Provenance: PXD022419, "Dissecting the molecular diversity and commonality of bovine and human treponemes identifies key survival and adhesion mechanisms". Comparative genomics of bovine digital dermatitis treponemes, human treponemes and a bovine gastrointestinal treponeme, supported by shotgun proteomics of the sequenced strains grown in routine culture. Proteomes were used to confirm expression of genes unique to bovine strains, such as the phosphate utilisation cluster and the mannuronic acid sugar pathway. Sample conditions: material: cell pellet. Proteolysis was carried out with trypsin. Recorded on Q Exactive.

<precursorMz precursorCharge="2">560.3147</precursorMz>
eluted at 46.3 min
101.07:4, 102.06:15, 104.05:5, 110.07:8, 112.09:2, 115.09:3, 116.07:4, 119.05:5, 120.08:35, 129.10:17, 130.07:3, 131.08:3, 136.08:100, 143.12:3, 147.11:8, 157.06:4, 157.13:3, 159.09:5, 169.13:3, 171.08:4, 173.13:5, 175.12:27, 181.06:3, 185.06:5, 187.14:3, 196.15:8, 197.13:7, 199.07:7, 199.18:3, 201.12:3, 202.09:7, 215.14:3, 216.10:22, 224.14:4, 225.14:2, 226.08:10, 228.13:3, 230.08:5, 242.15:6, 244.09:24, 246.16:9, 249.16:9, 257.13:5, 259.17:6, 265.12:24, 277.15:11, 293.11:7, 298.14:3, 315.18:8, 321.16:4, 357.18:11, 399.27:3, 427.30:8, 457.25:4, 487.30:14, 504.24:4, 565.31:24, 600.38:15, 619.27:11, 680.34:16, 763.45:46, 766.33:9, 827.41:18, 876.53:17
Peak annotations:
175.12 y1 +R
246.16 y2 +A
487.30 y4 +LQ
600.38 y5 +I
763.45 y6 +Y
876.53 y7 +I
244.09 b2 +NE
357.18 b3 +I
226.08 b2-H2O
216.10 a2
242.15 int LQ
249.16 int IY-CO
277.15 int IY
101.07 imm(Q)
102.06 imm(E)
112.09 imm(R-NH3)
136.08 imm(Y)
Candidate: NEIYILQAR
ID confidence: 99%
Mods: none
Share of listed intensity explained: 51%
Bond coverage: 6 of 8
Neutral mass: 1118.615 Da
Order not shown by the fragments: N1-E2, L6-Q7